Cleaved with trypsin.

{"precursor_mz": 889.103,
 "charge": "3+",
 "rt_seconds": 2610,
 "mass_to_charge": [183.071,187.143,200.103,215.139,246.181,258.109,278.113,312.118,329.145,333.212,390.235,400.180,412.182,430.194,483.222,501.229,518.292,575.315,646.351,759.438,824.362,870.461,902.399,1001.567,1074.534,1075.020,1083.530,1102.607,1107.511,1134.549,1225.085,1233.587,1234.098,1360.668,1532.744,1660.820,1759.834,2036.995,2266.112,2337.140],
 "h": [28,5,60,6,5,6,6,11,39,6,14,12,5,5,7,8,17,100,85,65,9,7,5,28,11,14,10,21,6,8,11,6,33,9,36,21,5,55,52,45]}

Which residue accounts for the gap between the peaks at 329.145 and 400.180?
The step is 71.035; alanine (A) has residue mass 71.037 and matches it.

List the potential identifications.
{"AQEATQGGYVKGDEETLELAGGAGSVK": "99%"}

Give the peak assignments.
575.315 (y7), 646.351 (y8), 759.438 (y9), 200.103 (b2), 2036.995 (y21), 2266.112 (y23), 2337.140 (y24), 329.145 (b3), 1532.744 (y16), 1001.567 (y11), 1660.820 (y17), 1102.607 (y12), 518.292 (y6), 390.235 (y4), 400.180 (b4), 312.118 (b3-NH3), 1074.534 (y22-NH3++), 1225.085 (y25-NH3++), 824.362 (b16-NH3++), 501.229 (b5), 870.461 (y10-H2O), 483.222 (b5-H2O), 278.113 (int(GGY)), 333.212 (y3), 215.139 (int(TL)), 1233.587 (y25++), 258.109 (int(QE)), 187.143 (int(TL-CO)), 1759.834 (b17-H2O), 430.194 (int(QEAT)), 246.181 (y2)

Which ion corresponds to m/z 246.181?
The peak at m/z 246.181 comes from y2, that is, the last 2 residues (VK), charge 1+.

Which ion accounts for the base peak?
The peak at m/z 575.315 comes from y7, that is, the last 7 residues (GGAGSVK), charge 1+.